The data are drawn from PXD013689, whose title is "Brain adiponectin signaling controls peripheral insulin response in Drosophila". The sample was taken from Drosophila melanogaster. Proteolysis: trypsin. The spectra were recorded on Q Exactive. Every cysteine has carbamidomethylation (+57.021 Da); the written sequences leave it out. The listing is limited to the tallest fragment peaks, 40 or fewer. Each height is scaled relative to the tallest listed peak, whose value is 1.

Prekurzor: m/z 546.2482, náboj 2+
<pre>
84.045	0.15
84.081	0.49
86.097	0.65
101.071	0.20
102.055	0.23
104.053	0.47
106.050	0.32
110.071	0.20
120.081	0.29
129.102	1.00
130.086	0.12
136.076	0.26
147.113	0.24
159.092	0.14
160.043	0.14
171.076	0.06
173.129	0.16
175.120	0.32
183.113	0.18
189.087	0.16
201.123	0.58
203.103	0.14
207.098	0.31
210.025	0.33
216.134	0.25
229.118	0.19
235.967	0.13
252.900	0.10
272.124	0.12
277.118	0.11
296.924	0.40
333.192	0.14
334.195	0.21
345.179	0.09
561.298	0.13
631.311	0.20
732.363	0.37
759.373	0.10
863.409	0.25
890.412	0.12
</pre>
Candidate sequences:
1. SKEYFETTS [very strong]
Mods: none; Chemical formula: C48H70N10O19; Mass error: -0.0 ppm; Intensity explained: 25%; Cleavages seen: 4 of 8; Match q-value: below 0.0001; Precursor neutral mass: 1090.482 Da
Peak identities: y1 = 106.050, y2 = 207.098, b2 = 216.134, b3 = 345.179, y2-H2O = 189.087, Imm-E-H2O = 84.045, Imm-K-NH3 = 84.081, Imm-E = 102.055, Imm-F = 120.081, Imm-Y = 136.076